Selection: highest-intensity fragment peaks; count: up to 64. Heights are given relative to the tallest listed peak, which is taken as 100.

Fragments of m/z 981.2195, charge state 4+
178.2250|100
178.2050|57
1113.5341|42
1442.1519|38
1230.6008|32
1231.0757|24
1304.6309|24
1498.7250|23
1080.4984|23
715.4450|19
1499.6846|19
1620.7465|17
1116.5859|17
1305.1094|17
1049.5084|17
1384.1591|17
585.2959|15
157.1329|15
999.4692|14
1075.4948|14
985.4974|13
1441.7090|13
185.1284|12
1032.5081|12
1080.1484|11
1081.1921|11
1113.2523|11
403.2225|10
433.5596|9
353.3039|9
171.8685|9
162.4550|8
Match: ALADDVVGSVLDC(cam)FSFQETDK(gg)AWHGGC(cam)LALAELGR (confidence 0.60)
Ion assignments: 157.1329: a2; 185.1284: b2; 585.2959: b6; 985.4974: y9-NH3; 1049.5084: y18 2+; 1113.5341: y19 2+; 1116.5859: y11; 1230.6008: y21 2+; 1384.1591: y23 2+

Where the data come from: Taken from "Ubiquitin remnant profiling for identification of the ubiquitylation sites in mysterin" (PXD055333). The sample analysed here came from Homo sapiens. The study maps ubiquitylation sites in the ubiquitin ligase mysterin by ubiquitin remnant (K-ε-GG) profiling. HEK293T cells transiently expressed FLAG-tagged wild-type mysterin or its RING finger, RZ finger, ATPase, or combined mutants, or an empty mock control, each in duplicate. Conditions of this sample: strain: HEK293T; material: cells; genotype: mysterin RING finger mutant (H4014N) overexpression; extract: K-ε-GG ubiquitin remnant peptide enrichment. The enzyme used for digestion was trypsin. Acquisition: HCD on Orbitrap Fusion Lumos.